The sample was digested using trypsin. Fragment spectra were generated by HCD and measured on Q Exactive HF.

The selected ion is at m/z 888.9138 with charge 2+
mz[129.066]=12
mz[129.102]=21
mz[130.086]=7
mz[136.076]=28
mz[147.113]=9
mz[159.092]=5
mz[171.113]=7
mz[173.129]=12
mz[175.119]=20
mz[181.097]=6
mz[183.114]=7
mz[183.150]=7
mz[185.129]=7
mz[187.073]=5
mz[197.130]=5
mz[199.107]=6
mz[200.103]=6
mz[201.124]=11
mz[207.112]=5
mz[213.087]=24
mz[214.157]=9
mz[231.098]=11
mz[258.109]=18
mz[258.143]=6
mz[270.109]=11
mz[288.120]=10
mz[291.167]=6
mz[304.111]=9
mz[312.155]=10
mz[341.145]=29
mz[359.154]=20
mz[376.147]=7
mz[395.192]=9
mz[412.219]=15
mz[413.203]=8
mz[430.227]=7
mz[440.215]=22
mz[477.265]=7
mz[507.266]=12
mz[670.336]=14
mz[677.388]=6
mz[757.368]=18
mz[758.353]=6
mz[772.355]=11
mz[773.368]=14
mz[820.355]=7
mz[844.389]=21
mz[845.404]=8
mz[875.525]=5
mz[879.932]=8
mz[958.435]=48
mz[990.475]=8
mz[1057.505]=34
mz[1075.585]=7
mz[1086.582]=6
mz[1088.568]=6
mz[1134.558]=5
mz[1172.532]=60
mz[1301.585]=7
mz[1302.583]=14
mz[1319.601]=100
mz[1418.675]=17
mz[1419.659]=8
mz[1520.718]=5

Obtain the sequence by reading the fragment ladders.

The precursor is at m/z 888.9138, its charge is 2+, and its neutral mass is 1775.813 Da.

The y ions, taken from the C-terminus, build up from water plus a proton (19.018):
y1 175.119: +156.101 = R
y ion 507.266: +332.147 = residues not identified by this step
y ion 670.336: +163.070 = Y
y ion 757.368: +87.032 = S
y ion 844.389: +87.021 = S
y ion 958.435: +114.046 = N
y ion 1057.505: +99.070 = V
y ion 1172.532: +115.027 = D
y ion 1319.601: +147.069 = F
y ion 1418.675: +99.074 = V
Difference between MH+ and the last y ion: 358.15 = residues not identified by this step

b series, read from the N-terminus, beginning at a proton (1.007):
b ion 129.066: +128.059 = a gap, perhaps Q, or A + G
b ion 258.109: +129.043 = E
b ion 359.154: +101.045 = T

Partial sequence: [gap 128.059]ETVFDVNSSY[gap 332.147]R.

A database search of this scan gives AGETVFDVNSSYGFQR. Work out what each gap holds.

AG accounts for the 128.059 gap (calc. 128.059).
GFQ accounts for the 332.147 gap (calc. 332.148).
The peptide's calculated mass is 1775.811 Da.

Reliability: high, 99%
Fragment matches: b2 (129.066) | Imm-Y (136.076) | int. TV-CO (173.129) | y1 (175.119) | int. TV-H2O (183.114) | int. GE (187.073) | int. TV (201.124) | int. ET-H2O (213.087) | int. ET (231.098) | b3 (258.109) | int. GET-H2O (270.109) | int. GET (288.120) | b4-H2O (341.145) | b4 (359.154) | b5-H2O (440.215) | y4 (507.266) | y5 (670.336) | y6 (757.368) | y7 (844.389) | y8 (958.435) | y9 (1057.505) | y10 (1172.532) | y11-H2O (1301.585) | y11-NH3 (1302.583) | y11 (1319.601) | y12 (1418.675)